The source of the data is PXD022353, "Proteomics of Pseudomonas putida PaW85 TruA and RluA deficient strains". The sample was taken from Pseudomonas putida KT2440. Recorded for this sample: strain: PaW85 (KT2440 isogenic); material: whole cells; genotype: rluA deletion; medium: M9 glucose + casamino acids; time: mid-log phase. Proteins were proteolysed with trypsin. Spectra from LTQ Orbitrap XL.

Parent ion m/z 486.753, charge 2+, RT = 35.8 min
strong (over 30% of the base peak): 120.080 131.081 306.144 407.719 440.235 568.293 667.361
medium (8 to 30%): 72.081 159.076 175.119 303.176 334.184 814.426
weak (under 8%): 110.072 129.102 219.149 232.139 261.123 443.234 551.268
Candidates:
#1 SAFVQHAGR: near certain, 99%
Elemental formula: C42H65N15O12; Explained intensity: 97%; Protein: UPF0225 protein PP_1119 (PP_1119, Q88NT5); Taxon: Pseudomonas putida
Marked peaks: 72.081 -> Imm-V, 110.072 -> Imm-H, 120.080 -> Imm-F, 131.081 -> a2, 159.076 -> b2, 175.119 -> y1, 232.139 -> y2, 303.176 -> y3, 306.144 -> b3, 334.184 -> y6^2+, 407.719 -> y7^2+, 440.235 -> y4, 443.234 -> y8^2+, 551.268 -> y5-NH3, 568.293 -> y5, 667.361 -> y6, 814.426 -> y7